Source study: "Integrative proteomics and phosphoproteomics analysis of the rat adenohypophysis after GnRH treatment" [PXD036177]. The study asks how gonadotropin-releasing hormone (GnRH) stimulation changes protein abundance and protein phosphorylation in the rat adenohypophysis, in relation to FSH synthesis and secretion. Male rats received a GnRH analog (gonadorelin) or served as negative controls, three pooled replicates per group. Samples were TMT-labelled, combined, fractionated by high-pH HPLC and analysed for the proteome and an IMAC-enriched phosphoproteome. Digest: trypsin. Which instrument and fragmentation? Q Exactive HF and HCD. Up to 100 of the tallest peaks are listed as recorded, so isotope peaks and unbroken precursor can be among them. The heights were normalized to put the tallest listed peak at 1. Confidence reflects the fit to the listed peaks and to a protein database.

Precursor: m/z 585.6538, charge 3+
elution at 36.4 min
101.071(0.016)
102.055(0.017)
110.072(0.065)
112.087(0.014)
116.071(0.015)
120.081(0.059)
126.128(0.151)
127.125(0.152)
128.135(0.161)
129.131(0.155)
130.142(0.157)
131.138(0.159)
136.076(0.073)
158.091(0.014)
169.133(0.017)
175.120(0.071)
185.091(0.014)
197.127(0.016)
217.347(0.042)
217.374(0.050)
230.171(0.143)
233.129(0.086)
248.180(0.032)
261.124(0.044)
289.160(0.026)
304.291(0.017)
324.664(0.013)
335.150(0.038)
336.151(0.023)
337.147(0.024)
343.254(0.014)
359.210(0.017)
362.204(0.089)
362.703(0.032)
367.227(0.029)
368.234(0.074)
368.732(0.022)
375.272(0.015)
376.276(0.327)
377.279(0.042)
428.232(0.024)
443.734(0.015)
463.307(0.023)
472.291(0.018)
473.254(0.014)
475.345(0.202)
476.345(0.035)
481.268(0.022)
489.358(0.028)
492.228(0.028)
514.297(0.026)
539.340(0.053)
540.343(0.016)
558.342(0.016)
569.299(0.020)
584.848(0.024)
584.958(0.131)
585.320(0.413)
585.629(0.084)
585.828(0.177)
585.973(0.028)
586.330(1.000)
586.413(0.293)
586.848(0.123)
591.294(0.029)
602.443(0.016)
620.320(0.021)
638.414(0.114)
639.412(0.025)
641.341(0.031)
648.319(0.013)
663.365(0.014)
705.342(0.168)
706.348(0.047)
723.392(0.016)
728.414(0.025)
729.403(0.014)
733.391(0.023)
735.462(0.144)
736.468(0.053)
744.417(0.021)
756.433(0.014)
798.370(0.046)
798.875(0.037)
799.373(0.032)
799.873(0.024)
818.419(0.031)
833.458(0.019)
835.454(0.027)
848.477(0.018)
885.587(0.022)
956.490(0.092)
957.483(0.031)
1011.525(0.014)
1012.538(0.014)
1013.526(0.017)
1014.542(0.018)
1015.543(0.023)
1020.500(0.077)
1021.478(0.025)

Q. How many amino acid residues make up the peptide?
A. It contains 12 residues.

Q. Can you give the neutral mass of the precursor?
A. 1753.940 Da [(m/z − 1.00728) × 3].

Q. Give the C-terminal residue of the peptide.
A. Lysine, i.e. K.

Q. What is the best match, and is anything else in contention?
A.
* (tmt)-M(ox)DVGGLSDPYVK(tmt), almost certain, 99%

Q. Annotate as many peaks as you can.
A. 376.28 is y1, 475.35 is y2, 638.41 is y3, 735.46 is y4, 368.23 is y4^2, 492.23 is b2, 591.29 is b3, 648.32 is b4, 705.34 is b5, 818.42 is b6, 1020.50 is b8, 833.46 is y5-NH3, 428.23 is b2-CH4SO, 641.34 is b5-CH4SO, 956.49 is b8-CH4SO, 136.08 is imm(Y), 230.17 is intact tag, 126.13 is reporter ion, 127.13 is reporter ion, 128.14 is reporter ion, 129.13 is reporter ion, 130.14 is reporter ion, 131.14 is reporter ion, 368.73 is y4^2 isotope, 377.28 is y1 isotope, 476.35 is y2 isotope, 639.41 is y3 isotope, 706.35 is b5 isotope, 736.47 is y4 isotope

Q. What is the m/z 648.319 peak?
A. Peak m/z 648.319 -> b4: the first 4 residues (MDVG), charge 1+.

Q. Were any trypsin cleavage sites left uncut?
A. Zero.

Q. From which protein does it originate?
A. Synaptotagmin-5 (Syt5, P47861), residues 269 to 280 (not unique: other genes encoding it, 2).